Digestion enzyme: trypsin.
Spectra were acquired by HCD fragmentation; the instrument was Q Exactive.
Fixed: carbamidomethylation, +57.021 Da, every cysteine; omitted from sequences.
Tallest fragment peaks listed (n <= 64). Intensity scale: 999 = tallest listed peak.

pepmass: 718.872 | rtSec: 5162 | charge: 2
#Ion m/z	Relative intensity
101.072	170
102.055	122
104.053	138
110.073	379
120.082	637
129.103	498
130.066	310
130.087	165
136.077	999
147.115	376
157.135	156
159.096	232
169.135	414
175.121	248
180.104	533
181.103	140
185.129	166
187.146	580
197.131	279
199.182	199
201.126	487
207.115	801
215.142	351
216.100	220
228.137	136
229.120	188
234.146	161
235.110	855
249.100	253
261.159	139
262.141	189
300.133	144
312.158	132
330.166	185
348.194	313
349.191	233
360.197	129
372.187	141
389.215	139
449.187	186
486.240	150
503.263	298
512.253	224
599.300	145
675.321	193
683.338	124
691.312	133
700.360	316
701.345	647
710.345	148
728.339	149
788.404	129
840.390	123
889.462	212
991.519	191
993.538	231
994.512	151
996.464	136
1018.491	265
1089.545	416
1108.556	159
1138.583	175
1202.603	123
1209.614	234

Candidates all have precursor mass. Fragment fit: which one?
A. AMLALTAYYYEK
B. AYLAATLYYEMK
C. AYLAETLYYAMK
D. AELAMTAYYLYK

C fits best. The number of matched b and y ions is 2 for A, 7 for B, 12 for C and 2 for D.

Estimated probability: 99%
What each peak is: [(147.115, "y1"), (349.191, "y3"), (512.253, "y4"), (675.321, "y5"), (788.404, "y6"), (889.462, "y7"), (1018.491, "y8"), (1089.545, "y9"), (1202.603, "y10"), (683.338, "y11 2+"), (235.110, "b2"), (348.194, "b3"), (129.103, "y1-H2O"), (130.087, "y1-NH3"), (207.115, "a2"), (710.345, "precursor-NH3 2+"), (102.055, "imm E"), (104.053, "imm M"), (136.077, "imm Y")]